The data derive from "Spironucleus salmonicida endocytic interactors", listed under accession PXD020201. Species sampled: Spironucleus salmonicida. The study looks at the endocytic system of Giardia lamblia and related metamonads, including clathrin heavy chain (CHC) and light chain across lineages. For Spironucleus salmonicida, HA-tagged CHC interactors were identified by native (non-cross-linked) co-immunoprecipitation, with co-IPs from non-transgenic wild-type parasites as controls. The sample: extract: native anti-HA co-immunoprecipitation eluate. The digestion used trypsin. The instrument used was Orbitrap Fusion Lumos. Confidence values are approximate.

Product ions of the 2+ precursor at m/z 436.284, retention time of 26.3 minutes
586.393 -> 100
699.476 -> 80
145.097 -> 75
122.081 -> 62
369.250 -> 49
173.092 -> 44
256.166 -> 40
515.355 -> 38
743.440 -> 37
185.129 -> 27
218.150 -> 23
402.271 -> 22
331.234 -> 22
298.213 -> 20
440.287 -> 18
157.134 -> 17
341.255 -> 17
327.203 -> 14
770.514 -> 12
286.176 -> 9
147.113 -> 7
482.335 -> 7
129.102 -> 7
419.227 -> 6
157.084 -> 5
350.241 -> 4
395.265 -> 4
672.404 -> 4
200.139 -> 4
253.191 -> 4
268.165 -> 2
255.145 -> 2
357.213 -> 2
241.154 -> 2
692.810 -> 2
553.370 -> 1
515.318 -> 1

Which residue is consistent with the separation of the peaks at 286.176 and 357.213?
gap=71.037; residue=alanine (A); residue mass=71.037

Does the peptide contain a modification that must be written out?
No, there is none to report.

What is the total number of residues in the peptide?
Residues: 9.

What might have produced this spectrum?
TAIALAIAK 99%

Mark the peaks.
y1-H2O = 129.102; a2 = 145.097; y1 = 147.113; int. AI-CO = 157.134; b2 = 173.092; int. AI = 185.129; y2-H2O = 200.139; y2 = 218.150; int. AIA = 256.166; b3-H2O = 268.165; b3 = 286.176; int. IAL = 298.213; y3 = 331.234; y7(2+) = 350.241; b4 = 357.213; int. AIAL = 369.250; y4 = 402.271; y5 = 515.355; y6 = 586.393; y7 = 699.476; y8 = 770.514

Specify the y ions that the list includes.
y1, y2, y3, y4, y5, y6, y7 and y8.

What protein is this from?
RuvB-like helicase (SS50377_10290, V6LXT6), residues 67 to 75.

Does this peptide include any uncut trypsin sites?
Missed sites: 0.